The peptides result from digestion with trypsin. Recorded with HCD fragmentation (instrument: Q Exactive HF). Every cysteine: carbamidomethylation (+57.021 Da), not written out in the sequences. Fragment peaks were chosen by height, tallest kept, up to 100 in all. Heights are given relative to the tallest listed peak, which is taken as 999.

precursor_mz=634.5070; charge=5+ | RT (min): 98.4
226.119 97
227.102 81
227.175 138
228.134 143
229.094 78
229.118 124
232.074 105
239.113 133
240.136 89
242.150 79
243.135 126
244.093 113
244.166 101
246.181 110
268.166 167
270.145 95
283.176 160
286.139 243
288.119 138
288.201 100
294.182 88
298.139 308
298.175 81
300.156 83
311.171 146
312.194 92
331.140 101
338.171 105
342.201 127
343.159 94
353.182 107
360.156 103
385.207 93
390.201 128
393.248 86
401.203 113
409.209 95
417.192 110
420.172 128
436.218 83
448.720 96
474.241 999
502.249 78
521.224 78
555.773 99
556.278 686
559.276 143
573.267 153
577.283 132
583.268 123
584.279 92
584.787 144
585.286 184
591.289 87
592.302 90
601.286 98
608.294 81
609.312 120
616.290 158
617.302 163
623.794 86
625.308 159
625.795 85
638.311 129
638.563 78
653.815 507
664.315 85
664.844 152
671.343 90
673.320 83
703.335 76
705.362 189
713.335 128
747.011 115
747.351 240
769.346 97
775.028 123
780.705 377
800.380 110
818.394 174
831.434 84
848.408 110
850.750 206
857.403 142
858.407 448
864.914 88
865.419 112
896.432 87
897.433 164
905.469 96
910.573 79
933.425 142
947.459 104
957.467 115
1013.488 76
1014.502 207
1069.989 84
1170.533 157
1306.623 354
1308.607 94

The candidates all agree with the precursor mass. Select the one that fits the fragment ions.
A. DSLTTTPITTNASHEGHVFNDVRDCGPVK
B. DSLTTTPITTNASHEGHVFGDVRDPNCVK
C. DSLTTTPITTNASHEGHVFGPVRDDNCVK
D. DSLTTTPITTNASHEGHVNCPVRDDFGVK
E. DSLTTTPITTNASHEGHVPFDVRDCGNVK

Choice E, DSLTTTPITTNASHEGHVPFDVRDCGNVK.

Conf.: 0.99
Assignments: [(246.181, "y2"), (294.182, "internal TPI-18"), (298.139, "b3-18"), (300.156, "internal TTP"), (312.194, "internal TPI"), (360.156, "internal PFD"), (401.203, "internal TTTP"), (417.192, "b4"), (436.218, "y11^3"), (474.241, "y8^2"), (577.283, "y5"), (601.286, "b6-18"), (653.815, "y11^2"), (703.335, "y12^2"), (713.335, "y19^3"), (747.011, "y20^3"), (747.351, "y20^3 iso1"), (780.705, "y21^3"), (800.380, "y14^2"), (818.394, "y22^3"), (848.408, "y7"), (850.750, "y23^3"), (864.914, "y15^2"), (865.419, "y15^2 iso1"), (933.425, "y16^2"), (947.459, "y8"), (1170.533, "y21^2"), (1306.623, "y11")]
Further peaks fit a co-eluting peptide: VGPGVGEYVFDK, 2+, precursor 633.82. Ions: b4 311.171, y3 409.209, y5 671.343, y7 857.403